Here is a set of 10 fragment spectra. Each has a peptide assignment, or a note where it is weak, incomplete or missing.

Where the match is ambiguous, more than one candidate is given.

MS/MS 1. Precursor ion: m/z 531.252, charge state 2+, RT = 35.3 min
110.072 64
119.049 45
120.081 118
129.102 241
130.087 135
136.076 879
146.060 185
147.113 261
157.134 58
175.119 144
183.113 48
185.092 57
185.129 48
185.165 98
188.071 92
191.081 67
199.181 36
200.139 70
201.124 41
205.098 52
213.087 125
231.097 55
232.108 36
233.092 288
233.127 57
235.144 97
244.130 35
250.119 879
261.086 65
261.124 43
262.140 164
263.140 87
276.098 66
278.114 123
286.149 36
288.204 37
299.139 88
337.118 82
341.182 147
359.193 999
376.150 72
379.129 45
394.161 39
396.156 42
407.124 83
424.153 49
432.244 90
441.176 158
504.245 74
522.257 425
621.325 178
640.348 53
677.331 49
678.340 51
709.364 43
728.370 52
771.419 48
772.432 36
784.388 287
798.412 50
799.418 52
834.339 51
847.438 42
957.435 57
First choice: NYYVYPDK - firm
Chemical formula: C51H68N10O15
Theoretical neutral mass: 1060.4866 Da
Order taken from the database: N1-Y2
Peaks accounted for: y1-H2O at 129.102, y1-NH3 at 130.087, immonium Y at 136.076, y1 at 147.113, int. PD-CO at 185.092, int. PD at 213.087, int. YP-CO at 233.127, int. YV-CO at 235.144, y2-H2O at 244.130, a2 at 250.119, b2-NH3 at 261.086, int. YP at 261.124, y2 at 262.140, int. YV at 263.140, b2 at 278.114, y3-H2O at 341.182, y3 at 359.193, int. YPD at 376.150, b3-NH3 at 424.153, b3 at 441.176, y4-H2O at 504.245, y4 at 522.257, y5 at 621.325, y6 at 784.388

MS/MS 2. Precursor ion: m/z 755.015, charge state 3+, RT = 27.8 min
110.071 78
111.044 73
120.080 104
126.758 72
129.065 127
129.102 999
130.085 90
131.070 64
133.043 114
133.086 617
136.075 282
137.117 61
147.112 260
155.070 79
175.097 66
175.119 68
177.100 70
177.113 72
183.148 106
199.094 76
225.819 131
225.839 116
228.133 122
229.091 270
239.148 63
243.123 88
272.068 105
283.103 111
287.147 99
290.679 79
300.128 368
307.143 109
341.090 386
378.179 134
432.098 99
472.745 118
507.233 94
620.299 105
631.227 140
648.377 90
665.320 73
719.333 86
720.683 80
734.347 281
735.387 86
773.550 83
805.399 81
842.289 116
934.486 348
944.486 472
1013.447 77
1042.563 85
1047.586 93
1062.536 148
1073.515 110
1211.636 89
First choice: (ac)-QC(cam)C(cam)VMNNLKEPLNLEAC(cam)K - fair / QC(cam)C(cam)VMNNLK(ac)EPLNLEAC(cam)K - speculative
Peaks accounted for (best match): y1-H2O at 129.102, y1-NH3 at 130.085, immonium C(cam) at 133.043, y1 at 147.112, y2 at 307.143, y3 at 378.179, y8++ at 472.745, y4 at 507.233, y5 at 620.299, y6 at 734.347, y8 at 944.486, y9 at 1073.515

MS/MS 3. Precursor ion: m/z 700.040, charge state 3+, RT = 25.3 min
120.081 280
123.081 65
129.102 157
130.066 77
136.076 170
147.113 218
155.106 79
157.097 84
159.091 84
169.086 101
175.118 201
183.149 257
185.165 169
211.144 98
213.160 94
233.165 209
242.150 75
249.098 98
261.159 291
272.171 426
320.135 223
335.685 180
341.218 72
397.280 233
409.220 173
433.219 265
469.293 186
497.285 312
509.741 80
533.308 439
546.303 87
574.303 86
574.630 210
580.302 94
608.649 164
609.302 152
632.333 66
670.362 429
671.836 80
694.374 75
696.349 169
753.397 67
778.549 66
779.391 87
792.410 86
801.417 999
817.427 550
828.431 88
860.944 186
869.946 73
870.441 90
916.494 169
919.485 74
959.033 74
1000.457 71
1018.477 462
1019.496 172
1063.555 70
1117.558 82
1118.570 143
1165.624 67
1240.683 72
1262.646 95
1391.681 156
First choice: FLVHPIEGSTTVFHSLASR - firm
Chemical formula: C96H148N26O27
Theoretical neutral mass: 2097.1007 Da
Order taken from the database: F1-L2, P5-I6, G8-T11, S15-S18
Peaks accounted for: immonium F at 120.081, y1 at 175.118, int. PI-CO at 183.149, int. LV-CO at 185.165, int. PI at 211.144, int. LV at 213.160, a2 at 233.165, b2 at 261.159, y6++ at 335.685, y7++ at 409.220, a4 at 469.293, b4 at 497.285, y5 at 533.308, y16+++ at 580.302, b12-H2O++ at 632.333, y6 at 670.362, y13++ at 696.349, y15-H2O++ at 792.410, y15++ at 801.417, y7 at 817.427, y16-H2O++ at 860.944, y16++ at 869.946, y16++ M+1 at 870.441, y8 at 916.494, y17++ at 919.485, b10-H2O at 1063.555, y12 at 1262.646, y13 at 1391.681

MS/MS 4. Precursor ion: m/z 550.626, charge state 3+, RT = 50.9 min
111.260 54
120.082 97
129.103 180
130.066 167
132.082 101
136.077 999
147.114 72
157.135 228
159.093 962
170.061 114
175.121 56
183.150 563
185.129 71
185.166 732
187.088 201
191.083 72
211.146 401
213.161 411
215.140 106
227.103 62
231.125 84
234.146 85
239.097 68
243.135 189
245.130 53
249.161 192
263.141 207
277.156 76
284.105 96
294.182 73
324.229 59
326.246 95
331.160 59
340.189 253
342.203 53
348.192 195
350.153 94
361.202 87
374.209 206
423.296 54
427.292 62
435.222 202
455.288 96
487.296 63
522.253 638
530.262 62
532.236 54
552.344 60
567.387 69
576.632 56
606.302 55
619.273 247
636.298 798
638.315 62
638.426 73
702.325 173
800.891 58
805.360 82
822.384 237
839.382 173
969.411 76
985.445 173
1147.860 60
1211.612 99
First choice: IVLEPIYWNSSNSK - firm
Chemical formula: C76H116N18O23
Theoretical neutral mass: 1648.8461 Da
Order taken from the database: I1-V2
Peaks accounted for: y1-H2O at 129.103, immonium Y at 136.077, y1 at 147.114, immonium W at 159.093, int. PI-CO at 183.150, a2 at 185.166, int. PI at 211.146, b2 at 213.161, int. LE-CO at 215.140, int. EP at 227.103, y2 at 234.146, int. LE at 243.135, int. IY-CO at 249.161, int. IY at 277.156, b3 at 326.246, y3-NH3 at 331.160, int. LEP at 340.189, int. VLE at 342.203, y3 at 348.192, int. YW at 350.153, int. PIY at 374.209, a4 at 427.292, y4 at 435.222, b4 at 455.288, y5 at 522.253, b5 at 552.344, y6-NH3 at 619.273, y6 at 636.298, y7 at 822.384, y8 at 985.445

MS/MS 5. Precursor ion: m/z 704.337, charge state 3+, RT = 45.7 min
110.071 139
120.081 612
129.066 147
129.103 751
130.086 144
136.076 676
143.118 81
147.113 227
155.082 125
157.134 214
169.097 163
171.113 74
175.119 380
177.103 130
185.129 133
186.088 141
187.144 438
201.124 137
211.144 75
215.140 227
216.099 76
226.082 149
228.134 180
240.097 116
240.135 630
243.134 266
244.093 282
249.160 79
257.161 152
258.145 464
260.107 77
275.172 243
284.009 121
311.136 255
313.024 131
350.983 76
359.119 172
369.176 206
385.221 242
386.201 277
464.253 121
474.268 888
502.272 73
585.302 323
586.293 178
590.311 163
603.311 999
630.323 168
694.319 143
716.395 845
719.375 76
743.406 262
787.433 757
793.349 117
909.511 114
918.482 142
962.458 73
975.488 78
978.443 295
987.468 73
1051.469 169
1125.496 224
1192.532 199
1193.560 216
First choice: EKLMQGFNEDMAIEAQQK as its M+1 isotope - good
Chemical formula: C89H144N24O31S2
Theoretical neutral mass: 2108.9871 Da
Order taken from the database: E1-K2, L3-M4, G6-D10, A15-Q16
Peaks accounted for: immonium F at 120.081, y1-H2O at 129.103, y1-NH3 at 130.086, y1 at 147.113, int. AI-CO at 157.134, int. AI at 185.129, int. QG at 186.088, int. IE-CO at 215.140, int. NE-CO at 216.099, int. NE-H2O at 226.082, b2-H2O at 240.135, int. IE at 243.134, int. NE at 244.093, y2-H2O at 257.161, b2 at 258.145, int. MQ at 260.107, y2 at 275.172, int. NED at 359.119, y3-H2O at 385.221, y3-NH3 at 386.201, y4 at 474.268, b4 at 502.272, y5-H2O at 585.302, y5 at 603.311, b5 at 630.323, y6 at 716.395, y7 at 787.433, y8 at 918.482, b10 at 1192.532

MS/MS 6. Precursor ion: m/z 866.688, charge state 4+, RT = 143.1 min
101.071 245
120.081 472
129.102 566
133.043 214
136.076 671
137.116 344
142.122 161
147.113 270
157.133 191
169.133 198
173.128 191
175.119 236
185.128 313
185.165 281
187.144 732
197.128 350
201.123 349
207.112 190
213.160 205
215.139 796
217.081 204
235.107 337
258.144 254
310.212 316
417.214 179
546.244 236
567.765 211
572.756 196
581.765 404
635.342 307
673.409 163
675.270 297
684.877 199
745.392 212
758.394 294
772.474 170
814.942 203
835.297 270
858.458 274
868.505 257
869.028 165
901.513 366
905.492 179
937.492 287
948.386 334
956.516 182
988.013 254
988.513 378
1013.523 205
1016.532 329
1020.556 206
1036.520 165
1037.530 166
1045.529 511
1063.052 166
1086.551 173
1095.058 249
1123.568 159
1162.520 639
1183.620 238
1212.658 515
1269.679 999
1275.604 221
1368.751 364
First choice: LTLC(cam)KEGC(cam)EAIVDTGTSLM(ox)VGPVDEVRELQK - firm
Chemical formula: C145H247N39O52S3
Theoretical neutral mass: 3462.7044 Da
Order taken from the database: L1-T2, L3-E6, G7-E9, G15-T16, P22-V23, V26-Q30
Peaks accounted for: immonium Q at 101.071, y1-H2O at 129.102, immonium C(cam) at 133.043, y1 at 147.113, int. AI-CO at 157.133, int. SL-CO at 173.128, int. AI at 185.128, int. IV-CO at 185.165, a2 at 187.144, b2-H2O at 197.128, int. SL at 201.123, int. IV at 213.160, b2 at 215.139, int. DT at 217.081, y2-NH3 at 258.144, b3-H2O at 310.212, int. LM(ox)VG at 417.214, b9++ at 546.244, b10-H2O++ at 572.756, b10++ at 581.765, y11++ at 635.342, y12++ at 684.877, b6 at 745.392, y13++ at 758.394, y6 at 772.474, y14++ at 814.942, y15++ at 858.458, y7 at 901.513, y17-CH4SO++ at 905.492, y17++ at 937.492, y18++ at 988.013, y18++ M+1 at 988.513, y19-CH4SO++ at 1013.523, y8 at 1016.532, y19-H2O++ at 1036.520, y19++ at 1045.529, y20-NH3++ at 1086.551, y20++ at 1095.058, b10 at 1162.520, y10 at 1212.658, y11 at 1269.679, b11 at 1275.604, y12 at 1368.751

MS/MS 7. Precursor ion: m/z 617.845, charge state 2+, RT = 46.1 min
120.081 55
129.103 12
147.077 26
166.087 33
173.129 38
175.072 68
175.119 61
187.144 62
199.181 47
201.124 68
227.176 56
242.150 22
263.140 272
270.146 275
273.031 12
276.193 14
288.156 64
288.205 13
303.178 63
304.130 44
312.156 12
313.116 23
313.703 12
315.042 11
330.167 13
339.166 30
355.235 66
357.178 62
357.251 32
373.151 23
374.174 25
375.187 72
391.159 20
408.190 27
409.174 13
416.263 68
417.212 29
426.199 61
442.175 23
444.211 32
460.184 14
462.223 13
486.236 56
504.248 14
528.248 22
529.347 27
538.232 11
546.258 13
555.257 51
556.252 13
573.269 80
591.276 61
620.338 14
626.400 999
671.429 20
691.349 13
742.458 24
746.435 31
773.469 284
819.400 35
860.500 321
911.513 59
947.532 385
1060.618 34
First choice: SSLSSFPILQR - firm
Chemical formula: C55H91N15O17
Theoretical neutral mass: 1233.6717 Da
Order taken from the database: none
Peaks accounted for: immonium F at 120.081, a2 at 147.077, int. SL-CO at 173.129, b2 at 175.072, y1 at 175.119, int. IL-CO at 199.181, int. SL at 201.124, int. IL at 227.176, int. LQ at 242.150, b3-H2O at 270.146, b3 at 288.156, y2 at 303.178, y5++ at 313.703, int. ILQ at 355.235, b4-H2O at 357.178, b4 at 375.187, y3 at 416.263, b5-H2O at 444.211, b5 at 462.223, y4 at 529.347, b6-H2O at 591.276, y5 at 626.400, y6 at 773.469, y7 at 860.500, y8 at 947.532, y9 at 1060.618

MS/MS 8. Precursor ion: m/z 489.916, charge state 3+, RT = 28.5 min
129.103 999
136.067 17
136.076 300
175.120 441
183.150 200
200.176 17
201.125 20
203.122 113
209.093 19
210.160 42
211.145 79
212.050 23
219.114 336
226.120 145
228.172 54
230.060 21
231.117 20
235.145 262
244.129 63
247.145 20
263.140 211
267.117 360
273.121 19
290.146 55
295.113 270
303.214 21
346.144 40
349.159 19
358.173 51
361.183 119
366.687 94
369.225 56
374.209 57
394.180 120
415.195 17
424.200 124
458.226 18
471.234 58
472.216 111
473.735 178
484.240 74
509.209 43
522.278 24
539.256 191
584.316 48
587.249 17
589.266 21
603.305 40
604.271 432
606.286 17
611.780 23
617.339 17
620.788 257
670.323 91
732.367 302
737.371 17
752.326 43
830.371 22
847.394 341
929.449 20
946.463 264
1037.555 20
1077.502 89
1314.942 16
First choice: KVYMVDKDQADR - firm
Chemical formula: C62H102N18O21S
Theoretical neutral mass: 1466.7188 Da
Order taken from the database: D8-Q9
Peaks accounted for: immonium Y at 136.076, y1 at 175.120, a2 at 200.176, int. MV-CO at 203.122, b2-H2O at 210.160, b2-NH3 at 211.145, b2 at 228.172, int. MV at 231.117, int. VY-CO at 235.145, int. DK at 244.129, int. VY at 263.140, int. YM-CO at 267.117, y2-NH3 at 273.121, y2 at 290.146, int. YM at 295.113, int. MVD at 346.144, y6-NH3++ at 358.173, y3 at 361.183, y6++ at 366.687, b3-NH3 at 374.209, int. VYM at 394.180, y7-H2O++ at 415.195, y7++ at 424.200, int. VDKD at 458.226, y4-H2O at 471.234, y4-NH3 at 472.216, y8++ at 473.735, p-NH3+++ at 484.240, int. YMVD at 509.209, b4 at 522.278, y9++ at 539.256, y5-NH3 at 587.249, y5 at 604.271, y10-H2O++ at 611.780, y10++ at 620.788, y11++ at 670.323, y6 at 732.367, y7-NH3 at 830.371, y7 at 847.394, y8 at 946.463, y9 at 1077.502

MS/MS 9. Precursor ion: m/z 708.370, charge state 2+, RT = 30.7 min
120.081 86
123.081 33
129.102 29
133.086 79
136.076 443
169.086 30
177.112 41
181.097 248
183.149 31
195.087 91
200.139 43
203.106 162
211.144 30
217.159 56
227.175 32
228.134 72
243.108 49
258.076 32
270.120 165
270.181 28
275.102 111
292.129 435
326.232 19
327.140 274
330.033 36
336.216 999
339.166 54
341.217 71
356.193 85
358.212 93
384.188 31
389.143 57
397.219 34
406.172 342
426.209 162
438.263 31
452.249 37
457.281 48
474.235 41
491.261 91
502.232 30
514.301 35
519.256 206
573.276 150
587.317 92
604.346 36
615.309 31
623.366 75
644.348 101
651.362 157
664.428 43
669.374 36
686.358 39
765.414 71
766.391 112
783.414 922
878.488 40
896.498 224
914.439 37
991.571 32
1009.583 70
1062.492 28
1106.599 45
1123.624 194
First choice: YQNLLPLFVGHN as its M+1 isotope - good
Chemical formula: C67H99N17O17
Theoretical neutral mass: 1413.7405 Da
Order taken from the database: Y1-Q2, H11-N12
Peaks accounted for: immonium F at 120.081, immonium Y at 136.076, int. LP-CO at 183.149, int. GH at 195.087, int. NL-CO at 200.139, int. LP at 211.144, int. LL at 227.175, int. NL at 228.134, int. QN at 243.108, y2 at 270.120, b2-NH3 at 275.102, b2 at 292.129, y3 at 327.140, int. NLL at 341.217, int. QNL at 356.193, int. PLF at 358.212, b3-NH3 at 389.143, b3 at 406.172, y4 at 426.209, int. PLFV at 457.281, a4 at 491.261, b4-NH3 at 502.232, int. PLFVG at 514.301, b4 at 519.256, y5 at 573.276, b5-NH3 at 615.309, int. PLFVGH at 651.362, y6 at 686.358, y7-NH3 at 766.391, y7 at 783.414, y8 at 896.498, y9 at 1009.583, y10-NH3 at 1106.599, y10 at 1123.624

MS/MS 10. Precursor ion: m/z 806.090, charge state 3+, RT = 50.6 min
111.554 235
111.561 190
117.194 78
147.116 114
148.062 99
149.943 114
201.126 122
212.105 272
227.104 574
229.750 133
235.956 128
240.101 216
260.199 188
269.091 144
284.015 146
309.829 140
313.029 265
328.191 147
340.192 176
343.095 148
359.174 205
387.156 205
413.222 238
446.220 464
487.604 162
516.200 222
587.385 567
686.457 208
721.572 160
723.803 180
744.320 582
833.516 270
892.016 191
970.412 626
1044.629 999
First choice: KVEEQEPELTSTPNFVVEVIK as its M+1 isotope - tentative / KVEEQ(deam)EPELTSTPNFVVEVIK - tentative
Peaks accounted for (best match): y1 at 147.116, y2 at 260.199, int. VVE at 328.191, b3-NH3 at 340.192, int. PNF at 359.174, int. EEQ at 387.156, int. EEQE at 516.200, y5 at 587.385, y6 at 686.457, y7 at 833.516, y9 at 1044.629

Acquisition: The sample was sourced from Homo sapiens. These are HCD spectra.